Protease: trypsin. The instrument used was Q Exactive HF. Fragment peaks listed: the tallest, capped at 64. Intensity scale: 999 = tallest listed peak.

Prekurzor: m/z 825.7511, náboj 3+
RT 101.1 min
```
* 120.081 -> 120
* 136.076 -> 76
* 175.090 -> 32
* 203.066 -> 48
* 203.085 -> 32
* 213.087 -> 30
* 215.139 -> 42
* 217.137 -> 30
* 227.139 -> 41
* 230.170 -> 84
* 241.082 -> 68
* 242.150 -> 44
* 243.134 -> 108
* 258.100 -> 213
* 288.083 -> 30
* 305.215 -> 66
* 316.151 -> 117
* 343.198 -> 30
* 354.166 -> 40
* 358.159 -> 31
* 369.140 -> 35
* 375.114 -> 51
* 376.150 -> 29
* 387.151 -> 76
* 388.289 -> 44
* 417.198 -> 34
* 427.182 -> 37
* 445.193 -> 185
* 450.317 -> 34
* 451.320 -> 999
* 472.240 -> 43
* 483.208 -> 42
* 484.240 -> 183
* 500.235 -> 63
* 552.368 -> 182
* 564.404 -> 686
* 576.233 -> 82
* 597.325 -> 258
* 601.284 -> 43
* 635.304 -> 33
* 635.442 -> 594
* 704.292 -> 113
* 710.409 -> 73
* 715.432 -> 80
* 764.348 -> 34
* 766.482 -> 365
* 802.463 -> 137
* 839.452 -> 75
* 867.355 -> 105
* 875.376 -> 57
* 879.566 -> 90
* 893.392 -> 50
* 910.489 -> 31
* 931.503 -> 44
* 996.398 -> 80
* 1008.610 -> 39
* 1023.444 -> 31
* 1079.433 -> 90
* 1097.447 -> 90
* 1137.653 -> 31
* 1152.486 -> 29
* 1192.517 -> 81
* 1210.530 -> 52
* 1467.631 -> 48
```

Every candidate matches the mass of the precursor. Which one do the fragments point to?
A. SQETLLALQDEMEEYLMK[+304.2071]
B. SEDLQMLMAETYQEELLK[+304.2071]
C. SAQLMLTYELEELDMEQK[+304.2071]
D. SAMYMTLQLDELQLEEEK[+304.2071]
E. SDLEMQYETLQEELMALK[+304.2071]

The peptide is SDLEMQYETLQEELMALK[+304.2071] (E). Series b and y, matched ions: 1 for A, 4 for B, 2 for C, 2 for D and 17 for E.

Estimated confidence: high, 99%
Peak labels: 451.32 [y(1)], 564.40 [y(2)], 635.44 [y(3)], 766.48 [y(4)], 879.57 [y(5)], 1008.61 [y(6)], 1137.65 [y(7)], 203.07 [b(2)], 316.15 [b(3)], 445.19 [b(4)], 576.23 [b(5)], 704.29 [b(6)], 867.36 [b(7)], 996.40 [b(8)], 1097.45 [b(9)], 1210.53 [b(10)], 1467.63 [b(12)], 427.18 [b(4)-H2O], 1079.43 [b(9)-H2O], 1192.52 [b(10)-H2O], 417.20 [a(4)], 175.09 [int. MA-CO], 203.09 [int. MA], 215.14 [int. TL], 242.15 [int. LQ], 243.13 [int. LE], 343.20 [int. TLQ], 358.16 [int. DLE], 369.14 [int. QEE-H2O], 387.15 [int. QEE], 472.24 [int. ETLQ], 500.24 [int. LQEE], 136.08 [Imm-Y], 305.22 [intact tag]